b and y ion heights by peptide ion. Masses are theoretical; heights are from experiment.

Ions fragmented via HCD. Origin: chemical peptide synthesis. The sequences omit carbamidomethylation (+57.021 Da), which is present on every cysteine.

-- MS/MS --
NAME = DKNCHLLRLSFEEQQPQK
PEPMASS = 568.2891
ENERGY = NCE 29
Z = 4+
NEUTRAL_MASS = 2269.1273
No. MZ Int. annotation
1 372.224 100 y3
2 757.384 95 y6
3 821.904 65 b13++
4 505.258 44 b12+++
5 548.272 40 b13+++
6 147.113 35 y1
7 692.861 35 b11++
8 885.933 35 b14++
9 886.427 35 y7
10 590.958 28 b14+++
11 676.342 26 y16+++
12 628.341 23 y5
13 751.902 23 y12++
14 808.444 23 y13++
15 619.327 21 b10++
16 328.134 16 b5++
17 500.283 16 y4
18 384.677 12 b6++
19 655.262 12 b5
20 949.963 12 b15++
21 244.129 9 b2
22 462.243 9 b11+++
23 275.171 7 y2
24 633.644 7 b15+++
25 314.674 5 y5++
26 413.221 5 b10+++
27 638.328 5 y15+++
28 695.360 5 y11++

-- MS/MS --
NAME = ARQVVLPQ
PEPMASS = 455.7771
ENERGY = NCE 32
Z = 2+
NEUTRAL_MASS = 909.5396
No. MZ Int. annotation
1 244.129 100 y2
2 667.425 71 b6
3 554.341 41 b5
4 147.076 23 y1
5 455.272 15 b4
6 456.282 12 y4
7 555.350 8 y5
8 357.213 4 y3
9 228.146 3 b2
10 356.204 3 b3
11 277.674 1 b5++

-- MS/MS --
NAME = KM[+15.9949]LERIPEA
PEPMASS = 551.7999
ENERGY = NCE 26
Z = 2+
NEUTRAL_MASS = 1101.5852
No. MZ Int. annotation
1 974.498 100 y8
2 827.462 92 y7
3 316.150 67 y3
4 507.276 65 b8++
5 787.449 43 b6
6 714.378 23 y6
7 276.138 16 b2
8 442.755 15 b7++
9 585.336 13 y5
10 487.752 11 y8++
11 429.234 6 y4
12 674.365 6 b5
13 389.222 4 b3
14 394.228 3 b6++
15 518.264 3 b4
16 219.098 2 y2
17 337.686 1 b5++

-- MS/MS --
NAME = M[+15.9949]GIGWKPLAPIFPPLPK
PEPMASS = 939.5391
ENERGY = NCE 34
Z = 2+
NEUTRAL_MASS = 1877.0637
No. MZ Int. annotation
1 551.355 100 y5
2 1189.734 56 y11
3 244.166 48 y2
4 908.560 24 y8
5 318.148 19 b3
6 698.424 14 y6
7 147.113 12 y1
8 375.170 12 b4
9 1317.829 10 y12
10 205.064 9 b2
11 454.302 9 y4
12 970.518 9 b9
13 1327.723 9 b12
14 534.289 7 b10++
15 561.249 7 b5
16 1180.655 6 b11
17 979.598 5 y9
18 899.481 4 b8
19 1560.930 4 y14
20 357.250 3 y3

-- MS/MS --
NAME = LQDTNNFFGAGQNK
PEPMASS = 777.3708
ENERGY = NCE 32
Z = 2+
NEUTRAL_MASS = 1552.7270
No. MZ Int. annotation
1 574.294 100 y6
2 721.363 80 y7
3 1312.592 62 y12
4 446.236 58 y4
5 242.150 56 b2
6 868.431 37 y8
7 261.156 33 y2
8 982.474 27 y9
9 517.273 26 y5
10 1096.517 25 y10
11 1197.565 24 y11
12 357.177 23 b3
13 147.113 7 y1
14 389.214 7 y3
15 458.225 5 b4
16 833.379 5 b7
17 572.267 3 b5
18 686.310 3 b6
19 1440.650 2 y13
20 720.829 1 y13++
21 980.447 1 b8

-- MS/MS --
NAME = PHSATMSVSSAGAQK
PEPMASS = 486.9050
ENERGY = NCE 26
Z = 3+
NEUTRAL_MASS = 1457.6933
No. MZ Int. annotation
1 648.331 100 y7
2 712.308 35 b7
3 561.299 34 y6
4 474.267 24 y5
5 403.230 20 y4
6 625.276 13 b6
7 834.432 12 y9
8 747.400 11 y8
9 494.236 10 b5
10 356.658 9 b7++
11 811.377 8 b8
12 235.119 7 b2
13 324.669 7 y7++
14 147.113 4 y1
15 449.708 4 b9++
16 346.208 3 y3
17 393.188 3 b4
18 275.171 2 y2
19 281.153 1 y6++
20 406.192 1 b8++

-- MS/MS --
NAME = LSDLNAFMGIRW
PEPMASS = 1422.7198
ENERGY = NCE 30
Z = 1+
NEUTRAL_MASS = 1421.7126
No. MZ Int. annotation
1 1107.577 100 y9
2 1218.630 17 b11
3 614.314 9 b6
4 531.304 7 y4
5 662.344 6 y5
6 809.413 6 y6
7 880.450 6 y7
8 1222.604 6 y10
9 761.383 5 b7
10 316.150 4 b3
11 543.277 4 b5
12 949.445 4 b9
13 361.198 3 y2
14 892.423 3 b8
15 994.493 3 y8
16 429.234 2 b4
17 1062.529 2 b10

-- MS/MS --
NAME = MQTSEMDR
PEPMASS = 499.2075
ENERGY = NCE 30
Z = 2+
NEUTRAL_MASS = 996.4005
No. MZ Int. annotation
1 738.309 100 y6
2 637.261 28 y5
3 260.106 27 b2
4 175.119 12 y1
5 866.367 12 y7
6 421.186 9 y3
7 550.229 7 y4
8 361.154 5 b3
9 290.146 3 y2
10 433.687 1 y7++

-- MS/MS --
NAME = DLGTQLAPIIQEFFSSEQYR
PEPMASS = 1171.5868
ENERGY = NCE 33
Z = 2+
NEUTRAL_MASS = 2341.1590
No. MZ Int. annotation
1 1643.806 100 y13
2 1063.484 42 y8
3 1320.585 42 y10
4 229.118 38 b2
5 628.330 36 b6
6 769.348 35 y6
7 1192.527 31 y9
8 916.416 29 y7
9 387.187 28 b4
10 1433.670 28 y11
11 466.241 26 y3
12 699.367 26 b7
13 515.246 24 b5
14 286.140 22 b3
15 1714.844 18 y14
16 175.119 14 y1
17 338.182 14 y2
18 595.283 8 y4
19 1546.754 7 y12
20 1827.928 7 y15

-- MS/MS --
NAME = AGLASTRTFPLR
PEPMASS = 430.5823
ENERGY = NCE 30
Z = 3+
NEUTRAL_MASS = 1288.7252
No. MZ Int. annotation
1 524.799 100 y9++
2 609.851 68 y11++
3 489.280 37 y8++
4 581.341 29 y10++
5 175.119 12 y1
6 242.150 8 b3
7 129.066 5 b2
8 385.256 5 y3
9 445.764 4 y7++
10 633.372 4 y5
11 532.324 2 y4

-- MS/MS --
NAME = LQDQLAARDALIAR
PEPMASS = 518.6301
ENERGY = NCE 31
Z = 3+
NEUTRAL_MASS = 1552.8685
No. MZ Int. annotation
1 656.870 100 y12++
2 720.900 35 y13++
3 599.357 25 y11++
4 478.785 12 y9++
5 535.327 10 y10++
6 242.150 9 b2
7 175.119 4 y1
8 443.267 4 y8++
9 543.361 4 y5
10 357.177 2 b3
11 359.240 2 y3
12 658.388 2 y6
13 407.748 1 y7++
14 472.324 1 y4

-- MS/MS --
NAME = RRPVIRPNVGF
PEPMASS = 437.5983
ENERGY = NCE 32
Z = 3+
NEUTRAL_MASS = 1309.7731
No. MZ Int. annotation
1 166.086 100 y1
2 223.108 51 y2
3 157.108 24 b2++
4 998.578 20 y9
5 573.354 17 b10++
6 495.309 15 b8++
7 802.457 10 y7
8 313.210 7 b2
9 389.762 7 b6++
10 544.844 7 b9++
11 255.169 5 b4++
12 311.711 5 b5++
13 533.272 5 y5
14 689.373 5 y6